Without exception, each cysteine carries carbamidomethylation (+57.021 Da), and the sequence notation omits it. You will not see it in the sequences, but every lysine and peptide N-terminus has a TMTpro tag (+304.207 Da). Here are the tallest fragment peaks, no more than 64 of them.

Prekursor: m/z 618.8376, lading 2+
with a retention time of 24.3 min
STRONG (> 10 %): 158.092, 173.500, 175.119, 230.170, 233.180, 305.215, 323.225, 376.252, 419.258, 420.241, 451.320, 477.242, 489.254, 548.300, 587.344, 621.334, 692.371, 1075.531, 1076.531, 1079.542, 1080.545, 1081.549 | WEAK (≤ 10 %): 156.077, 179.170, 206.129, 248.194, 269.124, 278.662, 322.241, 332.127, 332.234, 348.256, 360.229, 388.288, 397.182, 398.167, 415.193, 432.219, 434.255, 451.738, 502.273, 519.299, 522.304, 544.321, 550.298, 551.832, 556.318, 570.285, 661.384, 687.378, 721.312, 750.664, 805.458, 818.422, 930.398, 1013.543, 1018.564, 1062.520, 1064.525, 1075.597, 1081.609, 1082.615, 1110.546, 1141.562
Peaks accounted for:
y1-NH3: 158.09
y1: 175.12
cleaved tag: 305.22
y3-NH3: 415.19
b1: 419.26
y3: 432.22
a2: 522.30
b2: 550.30
b3: 621.33
y6: 687.38
b4: 692.37
b5: 805.46
y7: 818.42
Rank 1: NMAALQER
Confidence: secure
Chemical formula: C45[13C]7H90N14[15N]2O16S | Calculated mass: 1235.6617 Da | Mass error: -0.8 ppm | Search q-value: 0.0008 | Precursor neutral mass: 1235.661 Da

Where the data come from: The origin of the sample is Rattus norvegicus. Sample details: material: whole brain. Digestion of the proteins employed trypsin. MS2 spectra: HCD, acquired on Orbitrap Fusion.